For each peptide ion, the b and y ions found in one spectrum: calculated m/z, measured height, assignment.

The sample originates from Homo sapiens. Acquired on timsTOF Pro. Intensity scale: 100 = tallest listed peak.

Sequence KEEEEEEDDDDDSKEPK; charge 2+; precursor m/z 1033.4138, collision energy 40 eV
703.362 42 y6
774.315 100 b6
818.389 75 y7
933.416 57 y8
1292.512 54 y11
1421.555 46 y12

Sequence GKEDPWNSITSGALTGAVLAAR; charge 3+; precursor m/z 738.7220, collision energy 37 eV
246.156 30 y2
315.166 19 b3
317.193 16 y3
379.730 25 y8(2+)
430.193 32 b4
430.277 52 y4
457.704 27 b8(2+)
514.246 34 b9(2+)
527.246 5 b5
529.346 30 y5
564.770 17 b10(2+)
594.341 22 y13(2+)
600.383 72 y6
608.286 15 b11(2+)
636.796 10 b12(2+)
657.404 100 y7
672.315 30 b13(2+)
713.325 13 b6
728.857 18 b14(2+)
758.452 82 y8
779.381 22 b15(2+)
807.892 32 b16(2+)
827.368 34 b7
843.410 10 b17(2+)
871.536 60 y9
892.944 22 b18(2+)
914.400 30 b8
942.573 34 y10
949.486 9 b19(2+)
985.005 19 b20(2+)
999.595 31 y11
1027.484 18 b9
1086.627 21 y12
1128.532 8 b10
1187.674 27 y13
1215.564 4 b11
1272.585 14 b12
1343.623 11 b13
1456.707 18 b14

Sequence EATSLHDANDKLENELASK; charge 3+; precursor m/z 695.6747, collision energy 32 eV
302.135 50 b3
305.182 53 y3
418.266 58 y4
502.251 52 b5
516.290 87 y9(2+)
547.309 47 y5
573.804 33 y10(2+)
639.310 59 b6
661.352 43 y6
712.836 36 b13(2+)
723.857 61 y13(2+)
754.337 56 b7
790.394 27 y7
792.387 59 y14(2+)
825.374 41 b8
834.379 43 b15(2+)
848.929 100 y15(2+)
892.445 59 y16(2+)
903.478 41 y8
926.440 29 b17(2+)
939.417 26 b9
942.969 79 y17(2+)
978.487 30 y18(2+)
1446.707 28 y13

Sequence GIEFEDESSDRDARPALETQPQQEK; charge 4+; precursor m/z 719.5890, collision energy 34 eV
300.155 32 b3
404.214 12 y3
447.224 39 b4
532.273 19 y4
629.325 100 y5
691.293 46 b6
748.397 61 y13(2+)
757.384 46 y6
987.474 52 y8
1009.458 52 b18(2+)
1124.012 23 b20(2+)